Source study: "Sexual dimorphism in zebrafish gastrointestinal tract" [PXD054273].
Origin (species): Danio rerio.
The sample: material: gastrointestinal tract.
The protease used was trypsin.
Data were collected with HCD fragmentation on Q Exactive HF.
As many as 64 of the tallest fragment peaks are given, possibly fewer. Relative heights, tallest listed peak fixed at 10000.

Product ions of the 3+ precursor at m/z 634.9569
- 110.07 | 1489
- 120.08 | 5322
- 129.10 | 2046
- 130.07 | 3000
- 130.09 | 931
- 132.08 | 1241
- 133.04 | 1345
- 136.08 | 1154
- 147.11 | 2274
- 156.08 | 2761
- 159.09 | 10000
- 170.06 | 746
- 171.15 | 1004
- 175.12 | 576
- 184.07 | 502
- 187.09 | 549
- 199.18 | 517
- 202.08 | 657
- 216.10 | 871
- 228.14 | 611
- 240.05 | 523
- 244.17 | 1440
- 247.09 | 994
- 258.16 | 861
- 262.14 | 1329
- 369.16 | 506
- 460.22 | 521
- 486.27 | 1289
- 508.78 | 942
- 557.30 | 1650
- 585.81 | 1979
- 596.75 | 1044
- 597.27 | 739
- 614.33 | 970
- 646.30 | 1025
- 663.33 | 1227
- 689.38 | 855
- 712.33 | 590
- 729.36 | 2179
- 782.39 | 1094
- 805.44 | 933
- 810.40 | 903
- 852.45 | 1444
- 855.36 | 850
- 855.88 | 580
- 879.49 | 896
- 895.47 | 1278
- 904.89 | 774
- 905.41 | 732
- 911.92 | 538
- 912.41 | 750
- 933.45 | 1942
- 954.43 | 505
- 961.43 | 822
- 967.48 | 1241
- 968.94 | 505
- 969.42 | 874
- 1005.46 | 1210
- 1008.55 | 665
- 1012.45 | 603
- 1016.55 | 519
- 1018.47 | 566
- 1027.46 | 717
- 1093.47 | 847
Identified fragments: 159.09 is imm(W); 120.08 is imm(F); 147.11 is y1; 729.36 is y7; 129.10 is y1-H2O; 933.45 is y9; 244.17 is y2; 133.04 is imm(C(cam)); 486.27 is y5; 663.33 is b5; 136.08 is imm(Y); 646.30 is b5-NH3; 614.33 is y6; 130.09 is y1-NH3; 810.40 is b6; 1093.47 is y10; 1027.46 is b8; 712.33 is y7-NH3; 460.22 is b4-NH3
Peptide matches:
1. KAYNWFC[Carbamidomethyl]GFDQGNAPK (99%)
Mods: carbamidomethylation on C7; Elemental formula: C87H119N23O24S; Monoisotopic mass: 1901.8519 Da; Error: -1.6 ppm; Explained intensity: 46%; Cleavages seen: 9 of 15; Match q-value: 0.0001; From protein: Sodium/glucose cotransporter 1 (slc5a1, Q6NWE6); Protein positions: 598-613; Measured neutral mass: 1901.849 Da; Order taken from the database: K1-W5, G12-A14